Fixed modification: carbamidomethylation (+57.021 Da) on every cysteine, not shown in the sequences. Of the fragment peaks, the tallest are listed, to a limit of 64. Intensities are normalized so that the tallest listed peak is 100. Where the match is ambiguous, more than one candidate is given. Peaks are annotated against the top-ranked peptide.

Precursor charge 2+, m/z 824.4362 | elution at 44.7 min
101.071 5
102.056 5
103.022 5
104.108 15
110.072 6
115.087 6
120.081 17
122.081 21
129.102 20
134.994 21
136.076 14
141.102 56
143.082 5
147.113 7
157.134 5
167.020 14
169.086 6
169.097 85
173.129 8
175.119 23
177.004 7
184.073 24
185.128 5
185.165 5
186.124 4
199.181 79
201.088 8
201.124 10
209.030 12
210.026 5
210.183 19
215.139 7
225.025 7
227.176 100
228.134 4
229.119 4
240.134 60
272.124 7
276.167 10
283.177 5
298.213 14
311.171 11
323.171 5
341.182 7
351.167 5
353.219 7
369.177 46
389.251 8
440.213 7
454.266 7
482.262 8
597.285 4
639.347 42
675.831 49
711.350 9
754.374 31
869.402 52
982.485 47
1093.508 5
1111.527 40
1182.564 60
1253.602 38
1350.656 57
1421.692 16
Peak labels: y1 +R 175.119 | y2 +T 276.167 | y3 +I 389.251 | y5 +SY 639.347 | y6 +D 754.374 | y7 +D 869.402 | y8 +I 982.485 | y9 +E 1111.527 | y10 +A 1182.564 | y11 +A 1253.602 | y12 +P 1350.656 | y12 2+ 675.831 | y13 +A 1421.692 | y13 2+ 711.350 | b2 +IL 227.176 | b3 +A 298.213 | y9-H2O 1093.508 | a2 199.181 | internal AA-CO 115.087 | internal AP-CO 141.102 | internal AA 143.082 | internal LA-CO 157.134 | internal AP 169.097 | internal LA 185.128 | internal AE 201.088 | internal ID-CO 201.124 | internal IT 215.139 | internal ID 229.119 | internal APA 240.134 | internal AAE 272.124 | internal APAA 311.171 | internal LAPA 353.219 | internal PAAE 369.177 | internal PAAEI 482.262 | internal PAAEID 597.285 | E immonium 102.056 | Y immonium 136.076
Potential peptides:
1. ILAPAAEIDDSYITR: secure, 99%
Chemical formula: C73H118N18O25
Calculated monoisotopic mass: 1646.8516 Da
Explained intensity: 80%
Bond coverage: 12 of 14
Measured neutral mass: 1646.858 Da
Stretches of unproven order: S11-Y12

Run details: organism=Macrostomum lignano. Experimental condition: strain: DV1. The proteins were cleaved with trypsin. MS instrument: Q Exactive | fragmentation: HCD.